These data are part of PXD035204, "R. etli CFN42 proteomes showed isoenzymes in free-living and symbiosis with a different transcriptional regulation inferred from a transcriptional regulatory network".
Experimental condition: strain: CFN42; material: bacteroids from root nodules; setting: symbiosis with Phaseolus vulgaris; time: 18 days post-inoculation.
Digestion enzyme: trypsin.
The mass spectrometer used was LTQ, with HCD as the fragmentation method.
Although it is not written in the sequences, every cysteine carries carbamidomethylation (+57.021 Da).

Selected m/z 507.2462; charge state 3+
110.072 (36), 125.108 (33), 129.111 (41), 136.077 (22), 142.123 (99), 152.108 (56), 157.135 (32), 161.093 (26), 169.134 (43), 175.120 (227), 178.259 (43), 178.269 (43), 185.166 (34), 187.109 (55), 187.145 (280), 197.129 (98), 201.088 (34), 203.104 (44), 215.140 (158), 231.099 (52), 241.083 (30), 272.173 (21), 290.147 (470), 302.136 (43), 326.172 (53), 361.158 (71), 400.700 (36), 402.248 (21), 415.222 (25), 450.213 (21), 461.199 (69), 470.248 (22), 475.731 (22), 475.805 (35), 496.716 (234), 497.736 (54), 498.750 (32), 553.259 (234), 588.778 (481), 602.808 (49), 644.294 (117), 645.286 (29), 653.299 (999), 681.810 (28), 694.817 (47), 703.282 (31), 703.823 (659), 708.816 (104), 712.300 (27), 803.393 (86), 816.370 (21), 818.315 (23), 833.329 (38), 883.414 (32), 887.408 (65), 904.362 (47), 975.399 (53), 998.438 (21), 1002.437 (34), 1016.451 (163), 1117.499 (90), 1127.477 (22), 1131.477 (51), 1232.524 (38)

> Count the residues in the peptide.
The peptide is 13 residues long.

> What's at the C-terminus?
Arginine (R).

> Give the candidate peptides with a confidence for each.
LTEALAAECRDDR (prob. 99%)

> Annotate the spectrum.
[(175.120, "y1"), (187.145, "a2"), (197.129, "b2-H2O"), (201.088, "internal EA"), (203.104, "internal TE-CO"), (215.140, "b2"), (231.099, "internal TE"), (290.147, "y2"), (302.136, "internal TEA"), (326.172, "b3-H2O"), (361.158, "y5^2+"), (415.222, "b4"), (461.199, "y7^2+"), (496.716, "y8^2+"), (553.259, "y9^2+"), (588.778, "y10^2+"), (644.294, "y11-H2O^2+"), (653.299, "y11^2+"), (694.817, "y12-H2O^2+"), (703.823, "y12^2+"), (833.329, "y6-NH3"), (904.362, "y7-NH3"), (975.399, "y8-NH3")]

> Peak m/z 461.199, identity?
m/z 461.199 is due to y7^2+, that is, the last 7 residues (AECRDDR), charge 2+.

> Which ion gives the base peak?
It is y11^2+ at m/z 653.299: the last 11 residues (EALAAECRDDR), charge 2+.